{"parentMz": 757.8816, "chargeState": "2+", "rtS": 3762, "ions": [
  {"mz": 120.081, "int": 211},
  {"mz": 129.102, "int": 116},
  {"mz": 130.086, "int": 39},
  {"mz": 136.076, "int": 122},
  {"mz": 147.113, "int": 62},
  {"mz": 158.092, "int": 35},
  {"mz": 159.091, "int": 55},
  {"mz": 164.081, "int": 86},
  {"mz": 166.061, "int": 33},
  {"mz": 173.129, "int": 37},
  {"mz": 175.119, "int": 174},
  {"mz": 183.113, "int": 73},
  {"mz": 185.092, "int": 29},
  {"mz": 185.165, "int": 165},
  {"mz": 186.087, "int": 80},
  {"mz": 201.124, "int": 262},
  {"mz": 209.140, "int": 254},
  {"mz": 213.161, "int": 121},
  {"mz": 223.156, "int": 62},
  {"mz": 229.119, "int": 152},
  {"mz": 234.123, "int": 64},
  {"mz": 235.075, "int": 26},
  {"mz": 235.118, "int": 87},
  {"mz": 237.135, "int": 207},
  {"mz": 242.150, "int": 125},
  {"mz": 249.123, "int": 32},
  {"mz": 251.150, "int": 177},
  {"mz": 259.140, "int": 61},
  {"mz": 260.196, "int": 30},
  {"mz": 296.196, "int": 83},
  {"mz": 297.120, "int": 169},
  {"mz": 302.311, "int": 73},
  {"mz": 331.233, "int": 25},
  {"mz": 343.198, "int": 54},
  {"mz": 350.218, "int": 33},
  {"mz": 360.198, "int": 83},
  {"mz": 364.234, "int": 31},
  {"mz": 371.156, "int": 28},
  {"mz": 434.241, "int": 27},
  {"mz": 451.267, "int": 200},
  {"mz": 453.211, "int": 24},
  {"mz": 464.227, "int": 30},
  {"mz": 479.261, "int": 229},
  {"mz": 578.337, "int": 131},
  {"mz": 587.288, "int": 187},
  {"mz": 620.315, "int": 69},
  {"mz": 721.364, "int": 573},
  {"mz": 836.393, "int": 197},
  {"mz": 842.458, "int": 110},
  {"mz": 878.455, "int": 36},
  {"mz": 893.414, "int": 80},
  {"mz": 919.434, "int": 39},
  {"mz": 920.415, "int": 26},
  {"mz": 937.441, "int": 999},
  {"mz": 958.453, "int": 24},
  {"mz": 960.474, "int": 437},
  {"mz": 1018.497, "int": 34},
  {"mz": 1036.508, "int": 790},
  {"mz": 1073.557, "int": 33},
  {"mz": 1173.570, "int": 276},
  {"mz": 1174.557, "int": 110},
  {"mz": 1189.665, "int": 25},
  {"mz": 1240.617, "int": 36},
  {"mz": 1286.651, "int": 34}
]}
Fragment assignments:
mz,ion
175.119,y(1) +R
464.227,y(4) +GMT
620.315,y(6) +GV
721.364,y(7) +T
836.393,y(8) +D
937.441,y(9) +T
1036.508,y(10) +V
1173.570,y(11) +H
587.288,y(11)^2+
1286.651,y(12) +L
229.119,b(2) +N[+0.9840]L
479.261,b(4) +LH
158.092,y(1)-NH3
259.140,y(2)-NH3
919.434,y(9)-H2O
920.415,y(9)-NH3
1018.497,y(10)-H2O
201.124,a(2)
451.267,a(4)
209.140,internal HV-CO
223.156,internal LH-CO
237.135,internal HV
251.150,internal LH
350.218,internal LHV
364.234,internal LLH
453.211,internal HVTD
Peptide call: N[+0.9840]LLHVTDTGVGMTR
Match probability: 98%
Close rivals: nothing close
Mods: deamidation on N1; Formula: C63H107N19O22S; Calculated mass: 1513.7559 Da; Backbone bonds with an ion: 9 of 13; Protein: Endoplasmin (Hsp90b1, P08113); Protein positions: 143-156; Species: Mus musculus; Residues whose order the peaks leave open: N1-L2, G9-V10, G11-T13

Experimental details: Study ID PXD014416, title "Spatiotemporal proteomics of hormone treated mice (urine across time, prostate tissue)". The biological material was derived from Mus musculus. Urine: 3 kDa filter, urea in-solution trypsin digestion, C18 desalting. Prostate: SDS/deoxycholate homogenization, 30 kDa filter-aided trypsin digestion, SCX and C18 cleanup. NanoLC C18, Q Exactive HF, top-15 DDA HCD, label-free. The sample: material: prostate; treatment: untreated; time: 8 weeks. The proteins were cleaved with trypsin. Frag. method: HCD.